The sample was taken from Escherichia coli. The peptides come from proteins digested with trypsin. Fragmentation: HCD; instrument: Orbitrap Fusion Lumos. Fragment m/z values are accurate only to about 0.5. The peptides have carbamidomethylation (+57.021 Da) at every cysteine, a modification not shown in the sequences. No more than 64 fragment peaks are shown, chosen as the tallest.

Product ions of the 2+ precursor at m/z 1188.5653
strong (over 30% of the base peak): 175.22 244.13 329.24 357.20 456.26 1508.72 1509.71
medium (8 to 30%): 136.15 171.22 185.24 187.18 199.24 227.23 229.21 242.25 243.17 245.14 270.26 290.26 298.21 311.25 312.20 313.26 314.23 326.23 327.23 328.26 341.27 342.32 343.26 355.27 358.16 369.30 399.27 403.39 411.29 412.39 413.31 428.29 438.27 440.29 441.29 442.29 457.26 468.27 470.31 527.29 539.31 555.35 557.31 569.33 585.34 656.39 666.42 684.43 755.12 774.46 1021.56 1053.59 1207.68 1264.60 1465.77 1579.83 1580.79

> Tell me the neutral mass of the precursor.
Multiplying (m/z − 1.00728) by 2 gives a neutral mass of 2375.116 Da.

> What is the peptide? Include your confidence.
DAGLVVEIAPFGGECSQNEIDR (prob. 99%)

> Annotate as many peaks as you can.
[(175.22, "y(1)"), (187.18, "b(2)"), (244.13, "b(3)"), (290.26, "y(2)"), (329.24, "a(4)"), (357.20, "b(4)"), (358.16, "b(4) M+1"), (403.39, "y(3)"), (428.29, "a(5)"), (438.27, "b(5)-H2O"), (456.26, "b(5)"), (457.26, "b(5) M+1"), (527.29, "a(6)"), (555.35, "b(6)"), (656.39, "a(7)"), (666.42, "b(7)-H2O"), (684.43, "b(7)"), (755.12, "y(13) 2+"), (774.46, "y(6)"), (1021.56, "y(8)"), (1207.68, "y(10)"), (1264.60, "y(11)"), (1508.72, "y(13)"), (1509.71, "y(13) M+1"), (1579.83, "y(14)"), (1580.79, "y(14) M+1")]